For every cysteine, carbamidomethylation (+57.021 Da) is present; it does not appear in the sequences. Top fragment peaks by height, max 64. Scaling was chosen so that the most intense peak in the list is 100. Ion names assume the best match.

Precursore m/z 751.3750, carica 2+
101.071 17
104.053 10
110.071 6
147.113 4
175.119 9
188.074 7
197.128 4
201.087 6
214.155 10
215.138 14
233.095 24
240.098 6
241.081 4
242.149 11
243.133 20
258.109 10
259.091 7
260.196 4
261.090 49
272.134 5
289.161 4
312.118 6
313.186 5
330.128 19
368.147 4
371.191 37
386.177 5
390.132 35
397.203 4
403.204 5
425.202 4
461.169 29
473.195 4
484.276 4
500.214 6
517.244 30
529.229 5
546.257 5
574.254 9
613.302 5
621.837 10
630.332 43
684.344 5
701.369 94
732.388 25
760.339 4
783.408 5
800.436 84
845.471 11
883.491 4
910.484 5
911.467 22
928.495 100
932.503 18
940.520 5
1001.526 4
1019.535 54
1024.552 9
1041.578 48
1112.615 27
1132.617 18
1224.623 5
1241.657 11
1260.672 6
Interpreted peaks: 101.071 [immonium Q]; 104.053 [immonium M]; 175.119 [y1]; 201.087 [internal-EA]; 214.155 [internal-LQ-CO]; 233.095 [a2]; 241.081 [internal-EE-H2O]; 242.149 [internal-LQ]; 259.091 [internal-EE]; 261.090 [b2]; 272.134 [y2-NH3]; 289.161 [y2]; 312.118 [internal-EEA-H2O]; 313.186 [internal-ALQ]; 330.128 [internal-EEA]; 386.177 [y3-NH3]; 390.132 [b3]; 403.204 [y3]; 461.169 [b4]; 517.244 [y4]; 546.257 [a5]; 574.254 [b5]; 613.302 [y5-NH3]; 630.332 [y5]; 684.344 [y6-NH3]; 701.369 [y6]; 783.408 [y7-NH3]; 800.436 [y7]; 911.467 [y8-NH3]; 928.495 [y8]; 1024.552 [y9-NH3]; 1041.578 [y9]; 1112.615 [y10]; 1224.623 [y11-NH3]; 1241.657 [y11]
ID: MEEALQVAINNNR
Conf.: 99%
Error: -0.0 ppm
Bond coverage: 11 of 12
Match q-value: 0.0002
Precursor neutral mass: 1500.735 Da

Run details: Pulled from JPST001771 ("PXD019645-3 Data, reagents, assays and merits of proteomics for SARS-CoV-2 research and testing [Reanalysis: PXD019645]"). Recorded for this sample: material: cells. The peptides result from digestion with trypsin. The experiment used Orbitrap Fusion Lumos as its mass spectrometer.